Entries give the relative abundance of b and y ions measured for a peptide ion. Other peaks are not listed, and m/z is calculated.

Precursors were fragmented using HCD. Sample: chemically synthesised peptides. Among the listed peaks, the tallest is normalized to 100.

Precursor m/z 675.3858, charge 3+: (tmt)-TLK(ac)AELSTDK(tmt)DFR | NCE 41
```text
m/z: 175.119; Int: 17 "y1"
m/z: 307.707; Int: 4 "b3^2"
m/z: 322.187; Int: 100 "y2"
m/z: 331.218; Int: 16 "b1"
m/z: 397.740; Int: 4 "y4^2"
m/z: 437.214; Int: 1 "y3"
m/z: 444.302; Int: 12 "b2"
m/z: 605.835; Int: 2 "y8^2"
m/z: 614.407; Int: 21 "b3"
m/z: 685.445; Int: 12 "b4"
m/z: 705.875; Int: 1 "y10^2"
m/z: 790.928; Int: 2 "y11^2"
m/z: 794.472; Int: 6 "y4"
m/z: 814.487; Int: 17 "b5"
m/z: 847.470; Int: 3 "y12^2"
m/z: 851.985; Int: 9 "b11^2"
m/z: 927.571; Int: 4 "b6"
m/z: 1010.547; Int: 1 "y6"
m/z: 1014.603; Int: 2 "b7"
m/z: 1097.579; Int: 4 "y7"
m/z: 1210.663; Int: 2 "y8"
m/z: 1230.678; Int: 2 "b9"
m/z: 1339.706; Int: 2 "y9"
m/z: 1410.743; Int: 2 "y10"
```

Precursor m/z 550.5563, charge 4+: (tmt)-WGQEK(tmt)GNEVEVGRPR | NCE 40
```text
m/z: 175.119; Int: 82 "y1"
m/z: 243.151; Int: 9 "y4^2"
m/z: 272.172; Int: 50 "y2"
m/z: 292.685; Int: 80 "y5^2"
m/z: 357.206; Int: 7 "y6^2"
m/z: 406.741; Int: 41 "y7^2"
m/z: 473.271; Int: 25 "b2"
m/z: 485.294; Int: 30 "y4"
m/z: 490.618; Int: 9 "y11^3"
m/z: 528.283; Int: 7 "y9^2"
m/z: 533.632; Int: 5 "y12^3"
m/z: 544.319; Int: 43 "b5^2"
m/z: 556.794; Int: 11 "y10^2"
m/z: 572.829; Int: 32 "b6^2"
m/z: 584.363; Int: 30 "y5"
m/z: 595.325; Int: 20 "y14^3"
m/z: 601.330; Int: 39 "b3"
m/z: 629.851; Int: 73 "b7^2"
m/z: 643.351; Int: 9 "b13^3"
m/z: 675.702; Int: 30 "b14^3"
m/z: 694.372; Int: 100 "b8^2"
m/z: 713.405; Int: 41 "y6"
m/z: 730.372; Int: 32 "b4"
m/z: 735.423; Int: 9 "y11^2"
m/z: 743.906; Int: 18 "b9^2"
m/z: 799.944; Int: 9 "y12^2"
m/z: 808.428; Int: 25 "b10^2"
m/z: 812.474; Int: 20 "y7"
m/z: 886.473; Int: 7 "b12^2"
m/z: 892.484; Int: 18 "y14^2"
m/z: 941.516; Int: 7 "y8"
m/z: 1112.581; Int: 7 "y10"
```

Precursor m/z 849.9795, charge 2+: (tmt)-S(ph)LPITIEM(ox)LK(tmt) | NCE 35
```text
m/z: 376.276; Int: 73 "y1"
m/z: 397.169; Int: 100 "b1"
m/z: 489.360; Int: 30 "y2"
m/z: 510.253; Int: 18 "b2"
m/z: 595.357; Int: 5 "y8^2"
m/z: 636.395; Int: 16 "y3"
m/z: 651.899; Int: 2 "y9^2"
m/z: 720.389; Int: 19 "b4"
m/z: 765.438; Int: 19 "y4"
m/z: 821.437; Int: 2 "b5"
m/z: 878.522; Int: 10 "y5"
m/z: 934.521; Int: 3 "b6"
m/z: 979.570; Int: 15 "y6"
m/z: 1063.564; Int: 7 "b7"
m/z: 1092.654; Int: 3 "y7"
m/z: 1189.706; Int: 42 "y8"
m/z: 1302.790; Int: 9 "y9"
```

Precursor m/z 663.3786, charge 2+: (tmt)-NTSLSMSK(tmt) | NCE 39
```text
m/z: 344.213; Int: 73 "b1"
m/z: 376.276; Int: 100 "y1"
m/z: 445.261; Int: 50 "b2"
m/z: 463.308; Int: 62 "y2"
m/z: 532.293; Int: 62 "b3"
m/z: 594.348; Int: 35 "y3"
m/z: 645.377; Int: 54 "b4"
m/z: 681.380; Int: 54 "y4"
m/z: 732.409; Int: 38 "b5"
m/z: 794.464; Int: 31 "y5"
m/z: 863.449; Int: 27 "b6"
m/z: 881.496; Int: 35 "y6"
m/z: 950.481; Int: 15 "b7"
m/z: 982.544; Int: 23 "y7"
```